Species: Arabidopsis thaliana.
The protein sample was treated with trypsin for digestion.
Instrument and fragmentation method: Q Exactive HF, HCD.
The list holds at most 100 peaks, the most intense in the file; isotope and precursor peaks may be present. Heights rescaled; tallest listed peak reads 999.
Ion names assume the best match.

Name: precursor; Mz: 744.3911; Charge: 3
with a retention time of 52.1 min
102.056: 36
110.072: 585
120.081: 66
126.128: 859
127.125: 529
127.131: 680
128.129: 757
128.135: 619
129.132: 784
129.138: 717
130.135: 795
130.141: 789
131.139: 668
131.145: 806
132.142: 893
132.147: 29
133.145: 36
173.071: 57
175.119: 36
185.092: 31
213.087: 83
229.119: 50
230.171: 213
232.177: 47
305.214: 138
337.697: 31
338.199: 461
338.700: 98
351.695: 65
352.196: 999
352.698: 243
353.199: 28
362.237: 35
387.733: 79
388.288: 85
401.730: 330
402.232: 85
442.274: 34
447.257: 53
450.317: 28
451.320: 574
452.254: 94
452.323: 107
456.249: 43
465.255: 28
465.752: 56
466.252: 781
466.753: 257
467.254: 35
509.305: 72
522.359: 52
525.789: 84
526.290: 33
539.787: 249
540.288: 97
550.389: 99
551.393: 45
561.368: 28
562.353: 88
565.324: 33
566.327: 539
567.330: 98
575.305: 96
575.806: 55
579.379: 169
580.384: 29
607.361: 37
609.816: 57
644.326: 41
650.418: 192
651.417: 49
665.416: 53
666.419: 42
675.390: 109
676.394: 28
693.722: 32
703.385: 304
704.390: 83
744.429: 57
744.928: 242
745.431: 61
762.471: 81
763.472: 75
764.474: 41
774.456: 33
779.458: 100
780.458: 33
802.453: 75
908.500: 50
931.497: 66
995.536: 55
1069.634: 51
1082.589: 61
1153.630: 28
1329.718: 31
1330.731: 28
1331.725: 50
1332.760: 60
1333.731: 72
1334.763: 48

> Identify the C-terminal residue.
K, that is, lysine.

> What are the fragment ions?
y1 +K(tmtpro) 451.320, y2 +Q 579.379, y3 +A 650.418, y4 +E 779.458, y5 +E 908.500, y6 +S 995.536, b1 +(tmtpro)-G 362.237, b2 +F 509.305, b3 +G 566.327, b4 +H 703.385, b4(2+) 352.196, b5 +V 802.453, b5(2+) 401.730, b6 +E 931.497, b6(2+) 466.252, b7(2+) +F 539.787, b8(2+) +A 575.305, y2-18 561.368, y2-17 562.353, b9-18(2+) 609.816, a4 675.390, a5 774.456, internal VE 229.119, Imm-E 102.056, Imm-H 110.072, Imm-F 120.081, tag ion 305.214, reporter 126.128, reporter 127.125, reporter 127.131, reporter 128.129, reporter 128.135, reporter 129.132, reporter 129.138, reporter 130.135, reporter 130.141, reporter 131.139, reporter 131.145, reporter 132.142, reporter 132.147, reporter 133.145, b4(2+) isotope 352.698, b4(2+) 2nd isotope 353.199, b5(2+) isotope 402.232, y1 isotope 452.323, b6(2+) isotope 466.753, b6(2+) 2nd isotope 467.254, b7(2+) isotope 540.288, b3 isotope 567.330, b8(2+) isotope 575.806, y2 isotope 580.384, y3 isotope 651.417, a4 isotope 676.394, b4 isotope 704.390, y4 isotope 780.458

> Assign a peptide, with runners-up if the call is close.
(tmtpro)-GFGHVEFASSEEAQK(tmtpro)
Probability: 0.99

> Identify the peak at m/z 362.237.
mz=362.237; ion=b1; description=the first residue (G), charge 1+

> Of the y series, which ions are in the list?
y1, y2, y3, y4, y5 and y6.